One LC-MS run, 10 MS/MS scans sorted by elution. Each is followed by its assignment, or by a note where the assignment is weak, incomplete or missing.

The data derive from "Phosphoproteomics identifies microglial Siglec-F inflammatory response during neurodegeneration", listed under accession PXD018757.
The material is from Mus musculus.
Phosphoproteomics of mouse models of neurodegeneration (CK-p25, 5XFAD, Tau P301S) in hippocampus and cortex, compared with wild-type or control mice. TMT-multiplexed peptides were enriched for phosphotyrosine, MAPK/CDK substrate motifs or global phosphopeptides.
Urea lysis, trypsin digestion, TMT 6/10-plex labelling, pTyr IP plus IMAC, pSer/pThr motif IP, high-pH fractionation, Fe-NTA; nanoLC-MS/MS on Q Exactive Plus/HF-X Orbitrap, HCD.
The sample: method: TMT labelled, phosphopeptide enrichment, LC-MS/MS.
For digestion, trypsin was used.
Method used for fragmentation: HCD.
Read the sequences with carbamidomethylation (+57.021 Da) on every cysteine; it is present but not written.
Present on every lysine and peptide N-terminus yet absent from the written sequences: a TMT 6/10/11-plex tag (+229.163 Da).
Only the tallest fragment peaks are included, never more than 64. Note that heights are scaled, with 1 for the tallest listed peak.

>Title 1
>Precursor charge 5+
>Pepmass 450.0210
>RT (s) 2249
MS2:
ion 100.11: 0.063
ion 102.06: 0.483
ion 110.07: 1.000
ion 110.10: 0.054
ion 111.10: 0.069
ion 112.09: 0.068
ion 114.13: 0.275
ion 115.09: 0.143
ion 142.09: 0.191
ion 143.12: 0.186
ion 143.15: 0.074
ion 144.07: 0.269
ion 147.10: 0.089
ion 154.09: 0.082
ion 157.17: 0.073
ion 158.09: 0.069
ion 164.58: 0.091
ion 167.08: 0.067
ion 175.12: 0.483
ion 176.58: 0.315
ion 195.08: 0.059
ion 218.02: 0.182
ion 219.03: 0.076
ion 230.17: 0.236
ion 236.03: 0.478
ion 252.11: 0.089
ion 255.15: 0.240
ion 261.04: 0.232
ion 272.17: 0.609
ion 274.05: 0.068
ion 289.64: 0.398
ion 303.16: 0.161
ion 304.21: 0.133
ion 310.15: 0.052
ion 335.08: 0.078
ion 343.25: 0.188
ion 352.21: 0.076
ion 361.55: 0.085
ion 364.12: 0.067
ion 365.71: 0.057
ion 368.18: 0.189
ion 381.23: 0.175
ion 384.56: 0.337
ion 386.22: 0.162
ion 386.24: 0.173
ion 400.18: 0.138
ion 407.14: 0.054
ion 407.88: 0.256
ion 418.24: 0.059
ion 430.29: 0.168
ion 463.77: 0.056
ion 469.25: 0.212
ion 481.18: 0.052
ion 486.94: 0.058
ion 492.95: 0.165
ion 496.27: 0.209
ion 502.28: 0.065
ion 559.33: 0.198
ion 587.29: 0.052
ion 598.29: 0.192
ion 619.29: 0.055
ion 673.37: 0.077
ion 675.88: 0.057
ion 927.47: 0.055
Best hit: ISENPRRS[Phospho]PTHEM[Oxidation]NPR (0.65); alternatively ISENPRRSPT[Phospho]HEM[Oxidation]NPR (0.35)
Peak annotations for the leading candidate: imm. H at 110.07, y(2) at 272.17, y(1) at 175.12, imm. E at 102.06, y(2)-NH3 at 255.15, tag ion at 230.17, y(4)-CH4SO at 469.25, b(3) at 559.33, y(5)-CH4SO at 598.29, y(6)-CH4SO^2 at 368.18, b(1) at 343.25, b(2) at 430.29, y(3) at 386.22, y(6)^2 at 400.18, b(7)^3 at 361.55, b(4) at 673.37, y(1)-NH3 at 158.09, imm. R-NH3 at 112.09, b(6)^2 at 463.77

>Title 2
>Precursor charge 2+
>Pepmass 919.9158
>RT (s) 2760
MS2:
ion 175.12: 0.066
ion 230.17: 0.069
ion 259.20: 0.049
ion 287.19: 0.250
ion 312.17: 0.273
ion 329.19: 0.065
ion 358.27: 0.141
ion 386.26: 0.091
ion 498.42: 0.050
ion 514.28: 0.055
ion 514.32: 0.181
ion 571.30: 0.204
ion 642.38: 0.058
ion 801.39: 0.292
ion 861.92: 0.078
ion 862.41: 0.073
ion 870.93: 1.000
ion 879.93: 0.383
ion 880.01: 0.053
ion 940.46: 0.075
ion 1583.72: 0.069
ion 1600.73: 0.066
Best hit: GVQAGNS[Phospho]DTEGGQPGR (0.99)
Intensity explained: 79%; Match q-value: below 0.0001
Peak annotations: precursor-H3PO4^2 at 870.93, y(8) at 801.39, y(3)-NH3 at 312.17, b(1) at 287.19, y(6) at 571.30, b(3) at 514.32, a(2) at 358.27, b(2) at 386.26, b(8)-H3PO4 at 940.46, tag ion at 230.17, y(1) at 175.12, y(3) at 329.19, b(5) at 642.38, y(5) at 514.28, a(1) at 259.20

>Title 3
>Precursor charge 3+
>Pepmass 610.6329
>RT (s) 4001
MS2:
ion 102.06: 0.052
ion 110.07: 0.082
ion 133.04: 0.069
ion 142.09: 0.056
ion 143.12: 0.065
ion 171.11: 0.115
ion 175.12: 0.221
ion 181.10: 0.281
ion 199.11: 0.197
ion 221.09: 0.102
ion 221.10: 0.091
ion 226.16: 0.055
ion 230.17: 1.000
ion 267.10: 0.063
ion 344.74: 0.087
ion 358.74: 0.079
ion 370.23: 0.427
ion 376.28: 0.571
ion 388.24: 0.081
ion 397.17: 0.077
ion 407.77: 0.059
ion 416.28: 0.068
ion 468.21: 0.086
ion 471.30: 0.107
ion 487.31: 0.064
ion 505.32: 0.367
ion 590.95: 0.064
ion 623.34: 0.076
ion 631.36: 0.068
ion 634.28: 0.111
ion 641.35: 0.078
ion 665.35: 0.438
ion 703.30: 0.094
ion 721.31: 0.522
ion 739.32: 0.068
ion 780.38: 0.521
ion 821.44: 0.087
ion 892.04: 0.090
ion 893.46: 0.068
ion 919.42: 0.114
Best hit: S[Phospho]APSSPTLDCEK (0.98)
Intensity explained: 76%; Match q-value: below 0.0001
Peak annotations: tag ion at 230.17, y(1) at 376.28, b(5)-H2O at 721.31, y(4) at 780.38, y(3) at 665.35, b(2)-H3PO4 at 370.23, y(2) at 505.32, internal-PT-H2O at 181.10, internal-PT at 199.11, internal-PT-CO at 171.11, b(7)-H2O at 919.42, b(4)-H2O at 634.28, b(2) at 468.21, b(5)-H3PO4 at 641.35, b(1) at 397.17, imm. C(cam) at 133.04, y(5) at 893.46, b(5) at 739.32, y(2)-H2O at 487.31, imm. E at 102.06

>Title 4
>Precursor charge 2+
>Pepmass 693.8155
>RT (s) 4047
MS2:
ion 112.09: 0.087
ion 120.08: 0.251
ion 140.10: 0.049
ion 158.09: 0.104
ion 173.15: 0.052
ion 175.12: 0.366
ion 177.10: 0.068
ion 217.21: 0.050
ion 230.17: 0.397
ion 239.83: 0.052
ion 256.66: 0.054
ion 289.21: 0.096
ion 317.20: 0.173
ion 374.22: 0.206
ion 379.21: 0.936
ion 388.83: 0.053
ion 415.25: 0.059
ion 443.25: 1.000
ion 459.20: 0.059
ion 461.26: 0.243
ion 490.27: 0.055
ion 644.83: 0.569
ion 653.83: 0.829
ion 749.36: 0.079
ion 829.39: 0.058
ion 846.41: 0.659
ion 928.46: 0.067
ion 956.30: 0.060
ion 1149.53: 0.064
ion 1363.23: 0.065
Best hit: SGS[Phospho]PPASDGFR (0.99)
Intensity explained: 73%; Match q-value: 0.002
Peak annotations: b(3)-H3PO4 at 443.25, y(3) at 379.21, y(8) at 846.41, precursor-H3PO4^2 at 644.83, tag ion at 230.17, y(1) at 175.12, imm. F at 120.08, b(2) at 374.22, b(1) at 317.20, y(1)-NH3 at 158.09, a(1) at 289.21, imm. R-NH3 at 112.09, y(7) at 749.36, y(8)-NH3 at 829.39

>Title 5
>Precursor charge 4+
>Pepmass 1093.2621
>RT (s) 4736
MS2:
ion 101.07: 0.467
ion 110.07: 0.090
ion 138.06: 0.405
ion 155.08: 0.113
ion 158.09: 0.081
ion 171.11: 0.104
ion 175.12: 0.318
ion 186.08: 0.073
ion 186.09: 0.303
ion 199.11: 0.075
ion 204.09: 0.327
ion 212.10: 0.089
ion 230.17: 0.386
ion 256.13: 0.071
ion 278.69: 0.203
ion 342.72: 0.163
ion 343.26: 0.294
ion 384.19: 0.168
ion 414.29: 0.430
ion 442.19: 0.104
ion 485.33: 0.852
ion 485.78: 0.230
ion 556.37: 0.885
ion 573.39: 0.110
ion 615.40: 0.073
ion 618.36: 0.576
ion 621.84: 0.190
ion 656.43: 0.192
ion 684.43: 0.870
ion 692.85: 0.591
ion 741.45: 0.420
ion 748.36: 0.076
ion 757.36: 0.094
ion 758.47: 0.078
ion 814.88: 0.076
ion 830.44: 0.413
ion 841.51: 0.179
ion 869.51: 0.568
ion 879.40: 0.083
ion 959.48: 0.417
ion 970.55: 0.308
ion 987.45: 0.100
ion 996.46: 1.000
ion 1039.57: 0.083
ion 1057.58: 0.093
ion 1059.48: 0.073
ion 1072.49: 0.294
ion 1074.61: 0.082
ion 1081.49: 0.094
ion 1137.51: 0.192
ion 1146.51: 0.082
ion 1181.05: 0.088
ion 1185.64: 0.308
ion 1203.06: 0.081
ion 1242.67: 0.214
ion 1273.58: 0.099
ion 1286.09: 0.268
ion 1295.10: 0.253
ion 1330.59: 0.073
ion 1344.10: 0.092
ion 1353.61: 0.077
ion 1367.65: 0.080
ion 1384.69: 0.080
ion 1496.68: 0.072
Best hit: LAAAQGQTSQGPTQDGGALETS[Phospho]PHEDEPRGDEPDVASVSR (0.85); alternatively LAAAQGQTSQGPTQDGGALET[Phospho]SPHEDEPRGDEPDVASVSR (0.10)
Intensity explained: 78%
Peak annotations for the leading candidate: y(18)^2 at 996.46, b(4) at 556.37, b(5) at 684.43, b(3) at 485.33, y(13)^2 at 692.85, y(6) at 618.36, b(7) at 869.51, imm. Q at 101.07, b(2) at 414.29, b(6) at 741.45, y(9) at 959.48, y(8) at 830.44, tag ion at 230.17, y(1) at 175.12, b(8) at 970.55, b(10) at 1185.64, internal-QG at 186.09, b(1) at 343.26, y(25)-H3PO4^2 at 1295.10, b(11) at 1242.67, a(5) at 656.43, a(7) at 841.51, internal-QGPT at 384.19, internal-GP at 155.08, internal-VA at 171.11, internal-PTQD at 442.19, y(18)-H2O^2 at 987.45, y(14)^2 at 757.36, y(20)-H3PO4^2 at 1081.49, b(9) at 1057.58, y(25)^2 at 1344.10, imm. H at 110.07, y(16)^2 at 879.40, b(9)-H2O at 1039.57, y(1)-NH3 at 158.09, y(13) at 1384.69, y(13)-NH3 at 1367.65, y(14)-H2O^2 at 748.36, y(15)^2 at 814.88, internal-PT at 199.11, internal-GPT at 256.13

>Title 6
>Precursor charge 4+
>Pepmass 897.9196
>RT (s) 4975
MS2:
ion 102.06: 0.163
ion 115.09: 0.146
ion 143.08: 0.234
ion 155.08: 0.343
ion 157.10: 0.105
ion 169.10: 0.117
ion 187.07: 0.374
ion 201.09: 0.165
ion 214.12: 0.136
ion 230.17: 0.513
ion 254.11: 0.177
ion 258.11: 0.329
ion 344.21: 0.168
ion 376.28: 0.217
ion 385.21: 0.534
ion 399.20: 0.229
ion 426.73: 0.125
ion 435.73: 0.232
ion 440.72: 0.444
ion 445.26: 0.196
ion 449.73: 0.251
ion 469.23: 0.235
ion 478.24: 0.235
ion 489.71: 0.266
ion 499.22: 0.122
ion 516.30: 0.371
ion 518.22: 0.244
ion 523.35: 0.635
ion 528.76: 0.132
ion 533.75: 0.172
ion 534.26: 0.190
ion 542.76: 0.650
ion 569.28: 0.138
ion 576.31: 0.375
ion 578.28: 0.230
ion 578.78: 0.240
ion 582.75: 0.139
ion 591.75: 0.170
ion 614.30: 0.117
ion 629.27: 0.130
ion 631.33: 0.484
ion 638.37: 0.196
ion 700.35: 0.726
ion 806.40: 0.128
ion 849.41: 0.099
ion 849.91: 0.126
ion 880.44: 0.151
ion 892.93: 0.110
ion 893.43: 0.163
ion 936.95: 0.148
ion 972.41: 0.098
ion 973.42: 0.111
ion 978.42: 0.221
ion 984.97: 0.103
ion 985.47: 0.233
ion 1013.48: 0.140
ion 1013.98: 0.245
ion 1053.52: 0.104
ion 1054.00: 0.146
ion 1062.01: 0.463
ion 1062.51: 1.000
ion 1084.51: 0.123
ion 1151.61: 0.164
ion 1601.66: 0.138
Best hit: NTADS[Phospho]PTGEAAAAPGPSSSACLDAGRNDDFK (0.99)
Intensity explained: 50%; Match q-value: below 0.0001
Peak annotations: y(18)^2 M+1 at 1062.51, b(5)-H3PO4 at 700.35, y(2) at 523.35, tag ion at 230.17, b(4) at 631.33, y(18)^2 at 1062.01, y(8)^2 at 576.31, b(3) at 516.30, internal-GEA at 258.11, y(17)^2 M+1 at 1013.98, y(16)^2 M+1 at 985.47, b(7)-H2O at 978.42, y(1) at 376.28, y(3) at 638.37, b(2) at 445.26, b(1) at 344.21, y(8) at 1151.61, imm. E at 102.06, y(14)^2 M+1 at 893.43, y(17)^2 at 1013.48, internal-AAA at 214.12, y(13)^2 M+1 at 849.91, b(9)-H3PO4 at 1084.51, b(4)-NH3 at 614.30, y(14)^2 at 892.93, y(16)^2 at 984.97, y(13)^2 at 849.41

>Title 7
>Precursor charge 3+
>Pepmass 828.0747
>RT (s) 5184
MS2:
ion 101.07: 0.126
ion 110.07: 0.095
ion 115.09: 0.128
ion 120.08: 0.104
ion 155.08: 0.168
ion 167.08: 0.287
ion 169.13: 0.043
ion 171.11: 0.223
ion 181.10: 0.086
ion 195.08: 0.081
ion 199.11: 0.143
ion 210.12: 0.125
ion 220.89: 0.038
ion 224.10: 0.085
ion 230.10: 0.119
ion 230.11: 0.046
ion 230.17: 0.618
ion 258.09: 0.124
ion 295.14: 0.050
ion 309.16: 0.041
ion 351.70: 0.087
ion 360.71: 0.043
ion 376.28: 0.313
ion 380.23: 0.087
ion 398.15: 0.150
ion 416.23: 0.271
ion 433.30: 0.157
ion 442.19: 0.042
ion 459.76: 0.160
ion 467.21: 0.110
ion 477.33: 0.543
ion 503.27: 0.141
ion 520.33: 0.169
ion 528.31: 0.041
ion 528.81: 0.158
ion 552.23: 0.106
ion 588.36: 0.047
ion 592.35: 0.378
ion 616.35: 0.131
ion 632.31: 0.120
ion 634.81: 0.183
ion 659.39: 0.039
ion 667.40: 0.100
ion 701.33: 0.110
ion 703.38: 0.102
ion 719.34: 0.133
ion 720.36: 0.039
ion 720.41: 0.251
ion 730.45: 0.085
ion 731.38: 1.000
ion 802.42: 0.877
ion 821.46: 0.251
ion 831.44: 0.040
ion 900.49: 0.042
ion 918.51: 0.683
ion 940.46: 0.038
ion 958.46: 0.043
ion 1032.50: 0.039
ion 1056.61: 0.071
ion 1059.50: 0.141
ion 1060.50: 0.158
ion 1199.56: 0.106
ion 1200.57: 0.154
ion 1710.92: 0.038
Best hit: ADSLDAPCAS[Phospho]PGLPTQDTK (0.99)
Intensity explained: 71%; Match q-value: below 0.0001
Peak annotations: b(5) at 731.38, b(6) at 802.42, y(6) at 918.51, tag ion at 230.17, y(2) at 477.33, y(3) at 592.35, y(1) at 376.28, b(2) at 416.23, y(5) at 821.46, y(4) at 720.41, internal-GL at 171.11, internal-PG at 155.08, y(6)^2 at 459.76, b(8) M+1 at 1060.50, b(10)-H3PO4 M+1 at 1200.57, internal-PT at 199.11, b(3) at 503.27, b(8) at 1059.50, b(4) at 616.35, imm. Q at 101.07, internal-PC at 258.09, internal-PC-CO at 230.10, b(10)-H3PO4 at 1199.56, y(4)-NH3 at 703.38, y(4)-H2O^2 at 351.70, internal-PT-H2O at 181.10, a(4) at 588.36, internal-TQ at 230.11, y(4)^2 at 360.71, y(6)-H2O at 900.49, internal-PTQD at 442.19

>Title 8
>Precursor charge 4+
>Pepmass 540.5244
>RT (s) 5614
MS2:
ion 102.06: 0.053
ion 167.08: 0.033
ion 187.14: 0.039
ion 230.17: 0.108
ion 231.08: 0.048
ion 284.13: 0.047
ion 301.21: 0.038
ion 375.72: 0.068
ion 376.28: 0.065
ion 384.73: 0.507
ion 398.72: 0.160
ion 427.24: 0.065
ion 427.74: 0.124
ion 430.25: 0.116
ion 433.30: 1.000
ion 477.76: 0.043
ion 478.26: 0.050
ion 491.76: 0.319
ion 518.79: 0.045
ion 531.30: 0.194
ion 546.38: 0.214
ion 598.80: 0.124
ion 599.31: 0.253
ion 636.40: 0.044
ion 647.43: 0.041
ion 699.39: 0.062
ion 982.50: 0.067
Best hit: AETVS[Phospho]PGEVDAM[Oxidation]TLGK (0.99)
Intensity explained: 51%; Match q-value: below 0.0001
Peak annotations: y(2) at 433.30, y(3) at 546.38, b(3) at 531.30, b(2) at 430.25, tag ion at 230.17, b(8)-H3PO4 at 982.50, y(1) at 376.28, b(5)-H3PO4 at 699.39, imm. E at 102.06, internal-PGE at 284.13, y(4) at 647.43, b(1) at 301.21

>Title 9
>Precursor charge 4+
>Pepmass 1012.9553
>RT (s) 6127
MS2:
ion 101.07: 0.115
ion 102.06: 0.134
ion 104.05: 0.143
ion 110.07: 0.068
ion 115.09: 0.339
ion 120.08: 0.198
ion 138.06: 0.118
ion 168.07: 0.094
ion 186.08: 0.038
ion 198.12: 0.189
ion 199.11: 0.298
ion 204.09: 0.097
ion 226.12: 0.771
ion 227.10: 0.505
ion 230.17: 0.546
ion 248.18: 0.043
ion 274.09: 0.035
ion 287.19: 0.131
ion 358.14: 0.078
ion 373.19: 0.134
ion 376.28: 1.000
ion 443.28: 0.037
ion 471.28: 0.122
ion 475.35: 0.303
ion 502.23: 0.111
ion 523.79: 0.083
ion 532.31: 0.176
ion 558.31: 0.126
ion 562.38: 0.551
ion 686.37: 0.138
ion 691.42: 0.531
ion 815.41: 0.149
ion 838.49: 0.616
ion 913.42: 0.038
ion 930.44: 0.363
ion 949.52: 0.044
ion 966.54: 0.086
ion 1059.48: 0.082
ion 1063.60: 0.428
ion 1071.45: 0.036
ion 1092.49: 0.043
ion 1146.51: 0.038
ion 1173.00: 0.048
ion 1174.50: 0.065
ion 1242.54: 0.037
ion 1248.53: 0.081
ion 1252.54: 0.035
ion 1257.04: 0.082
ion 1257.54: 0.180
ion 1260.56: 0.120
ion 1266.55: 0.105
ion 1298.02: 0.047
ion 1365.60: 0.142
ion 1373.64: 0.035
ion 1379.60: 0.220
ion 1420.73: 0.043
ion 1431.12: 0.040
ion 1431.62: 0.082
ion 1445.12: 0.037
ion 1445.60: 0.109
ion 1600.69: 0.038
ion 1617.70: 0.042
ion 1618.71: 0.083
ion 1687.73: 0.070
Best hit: GPSSQEDESGGLEDS[Phospho]PDRGACSTPEMPQFESVK (0.45); alternatively GPSSQEDESGGLEDSPDRGACST[Phospho]PEMPQFESVK (0.40); alternatively GPSSQEDESGGLEDSPDRGACS[Phospho]TPEMPQFESVK (0.15)
Peak annotations for the leading candidate: y(1) at 376.28, internal-PQ at 226.12, y(5) at 838.49, y(3) at 562.38, tag ion at 230.17, y(4) at 691.42, internal-PE at 227.10, y(7) at 1063.60, b(7) at 930.44, y(2) at 475.35, internal-TP at 199.11, imm. F at 120.08, internal-PQ-CO at 198.12, y(7)^2 at 532.31, b(6) at 815.41, imm. M at 104.05, b(5) at 686.37, internal-PQF at 373.19, imm. E at 102.06, b(1) at 287.19, b(4) at 558.31, b(3) at 471.28, b(11) at 1260.56, imm. Q at 101.07, internal-PQFE at 502.23, y(6) at 966.54, y(7)-NH3^2 at 523.79, b(8) at 1059.48, internal-PEM at 358.14, y(6)-NH3 at 949.52, y(10) at 1420.73, b(14) at 1617.70, b(14)-NH3 at 1600.69, b(9) at 1146.51, a(3) at 443.28, b(11)-H2O at 1242.54, b(12) at 1373.64

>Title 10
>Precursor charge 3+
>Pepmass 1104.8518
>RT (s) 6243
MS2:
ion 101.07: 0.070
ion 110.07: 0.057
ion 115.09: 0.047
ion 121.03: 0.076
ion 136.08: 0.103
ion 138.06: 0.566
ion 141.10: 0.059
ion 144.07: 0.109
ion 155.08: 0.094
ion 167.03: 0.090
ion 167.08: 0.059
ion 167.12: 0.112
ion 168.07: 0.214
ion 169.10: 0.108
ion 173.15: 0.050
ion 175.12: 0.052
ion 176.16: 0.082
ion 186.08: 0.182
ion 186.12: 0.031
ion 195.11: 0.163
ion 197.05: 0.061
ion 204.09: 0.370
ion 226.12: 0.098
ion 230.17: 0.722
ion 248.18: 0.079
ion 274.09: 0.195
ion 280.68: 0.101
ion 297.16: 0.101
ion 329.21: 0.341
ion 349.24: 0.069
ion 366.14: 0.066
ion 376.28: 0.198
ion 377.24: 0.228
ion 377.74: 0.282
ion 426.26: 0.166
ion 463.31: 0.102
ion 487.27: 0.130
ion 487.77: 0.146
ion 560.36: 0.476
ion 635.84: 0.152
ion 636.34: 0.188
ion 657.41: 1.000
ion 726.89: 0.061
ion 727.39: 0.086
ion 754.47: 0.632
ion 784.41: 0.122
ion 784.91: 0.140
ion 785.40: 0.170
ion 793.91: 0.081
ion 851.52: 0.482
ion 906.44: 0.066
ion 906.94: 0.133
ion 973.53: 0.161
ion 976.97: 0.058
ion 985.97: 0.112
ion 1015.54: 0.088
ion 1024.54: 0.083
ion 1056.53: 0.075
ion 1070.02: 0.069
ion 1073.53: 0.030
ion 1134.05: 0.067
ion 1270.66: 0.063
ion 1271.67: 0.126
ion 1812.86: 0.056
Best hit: FPVREDLS[Phospho]DVTDEDT[Phospho]GPAQPPPPSK (0.50); alternatively FPVREDLS[Phospho]DVT[Phospho]DEDTGPAQPPPPSK (0.40)
Peak annotations for the leading candidate: y(4) at 657.41, tag ion at 230.17, y(5) at 754.47, y(6) at 851.52, y(3) at 560.36, y(4)^2 at 329.21, y(5)^2 at 377.74, b(1) at 377.24, y(1) at 376.28, b(9)-H3PO4^2 M+1 at 636.34, y(6)^2 at 426.26, internal-PP at 195.11, b(6) at 973.53, b(9)-H3PO4^2 at 635.84, b(6)^2 M+1 at 487.77, b(6)^2 at 487.27, internal-PP-CO at 167.12, internal-PA at 169.10, y(2) at 463.31, internal-PAQ at 297.16, y(3)^2 at 280.68, internal-QP at 226.12, internal-GP at 155.08, imm. Q at 101.07, a(1) at 349.24, b(9)-H3PO4 at 1270.66, internal-PA-CO at 141.10